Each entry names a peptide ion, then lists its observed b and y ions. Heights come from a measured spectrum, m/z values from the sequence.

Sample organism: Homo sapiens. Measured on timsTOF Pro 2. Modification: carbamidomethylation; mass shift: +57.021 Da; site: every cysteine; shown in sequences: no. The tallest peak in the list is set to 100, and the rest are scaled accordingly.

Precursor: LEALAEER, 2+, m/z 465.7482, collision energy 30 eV
243.13 -> 34 b2
304.16 -> 25 y2
314.17 -> 24 b3
427.26 -> 17 b4
433.20 -> 38 y3
504.24 -> 62 y4
617.33 -> 37 y5
688.36 -> 100 y6
817.41 -> 31 y7

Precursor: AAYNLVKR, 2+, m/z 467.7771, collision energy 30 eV
402.28 -> 100 y3
515.37 -> 84 y4
629.41 -> 42 y5
792.47 -> 88 y6
863.51 -> 37 y7

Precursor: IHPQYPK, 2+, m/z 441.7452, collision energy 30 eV
244.17 -> 39 y2
251.15 -> 87 b2
407.23 -> 73 y3
476.26 -> 40 b4
535.29 -> 44 y4
632.34 -> 100 y5
639.32 -> 46 b5
769.40 -> 27 y6